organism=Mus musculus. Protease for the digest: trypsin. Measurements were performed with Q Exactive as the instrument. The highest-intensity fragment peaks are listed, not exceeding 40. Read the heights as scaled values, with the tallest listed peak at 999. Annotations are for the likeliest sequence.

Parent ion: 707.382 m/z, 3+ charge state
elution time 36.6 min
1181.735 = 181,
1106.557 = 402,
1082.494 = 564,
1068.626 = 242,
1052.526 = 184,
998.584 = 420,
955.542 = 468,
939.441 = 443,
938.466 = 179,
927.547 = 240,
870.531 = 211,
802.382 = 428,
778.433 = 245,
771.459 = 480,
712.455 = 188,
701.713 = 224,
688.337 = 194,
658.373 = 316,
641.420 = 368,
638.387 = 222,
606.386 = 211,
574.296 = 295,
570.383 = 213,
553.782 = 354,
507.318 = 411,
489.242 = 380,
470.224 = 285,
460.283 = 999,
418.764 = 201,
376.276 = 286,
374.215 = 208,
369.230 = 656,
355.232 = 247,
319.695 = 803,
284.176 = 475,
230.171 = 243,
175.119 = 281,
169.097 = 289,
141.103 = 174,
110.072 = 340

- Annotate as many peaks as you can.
  955.54 b8
939.44 y8
802.38 y7
641.42 b5
110.07 H immonium
574.30 y5
470.22 y8++
175.12 y1
355.23 int. IGLA
230.17 tag ion
1068.63 b9
927.55 a8
701.71 precursor-NH3+++
570.38 b4
688.34 y6
712.46 b6
1052.53 y9

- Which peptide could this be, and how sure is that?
  [+229.1629]-GIGLAAQDILHNNPSSQR, 0.99